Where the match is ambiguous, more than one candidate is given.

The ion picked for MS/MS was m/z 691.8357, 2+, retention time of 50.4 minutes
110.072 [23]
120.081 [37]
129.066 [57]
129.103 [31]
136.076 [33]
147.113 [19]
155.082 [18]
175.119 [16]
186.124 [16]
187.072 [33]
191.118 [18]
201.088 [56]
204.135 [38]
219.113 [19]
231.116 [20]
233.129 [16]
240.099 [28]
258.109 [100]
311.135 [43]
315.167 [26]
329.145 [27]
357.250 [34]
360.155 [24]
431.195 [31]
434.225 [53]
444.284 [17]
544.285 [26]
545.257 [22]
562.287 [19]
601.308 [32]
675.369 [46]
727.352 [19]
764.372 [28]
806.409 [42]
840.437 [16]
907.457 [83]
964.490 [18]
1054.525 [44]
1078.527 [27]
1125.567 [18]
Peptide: AGQ(+0.98)AFTMLQTEGK
How sure: almost certain, 99%
Mods: deamidation on Q3; Elemental formula: C59H95N15O21S; Calculated monoisotopic mass: 1381.6548 Da; Share of listed intensity explained: 69%; Protein match: Nuclear RNA export factor 2 (NXF2, Q9GZY0); Position in protein: 604-616; Protein's organism: Homo sapiens
Peak identities:
* 120.081 = F immonium
* 129.066 = b2+
* 129.103 = y1-H2O+
* 147.113 = y1+
* 186.124 = y2-H2O+
* 187.072 = int. GQ(+0.98)
* 191.118 = int. AF-CO
* 201.088 = int. Q(+0.98)A
* 204.135 = y2+
* 219.113 = int. AF
* 240.099 = b3-H2O+
* 258.109 = b3+
* 311.135 = b4-H2O+
* 315.167 = y3-H2O+
* 329.145 = b4+
* 434.225 = y4+
* 545.257 = y5-NH3+
* 562.287 = y5+
* 675.369 = y6+
* 806.409 = y7+
* 907.457 = y8+
* 1054.525 = y9+
* 1125.567 = y10+

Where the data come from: Taxonomy: Homo sapiens. Peptides were generated by digestion with trypsin. Fragmentation was done with HCD.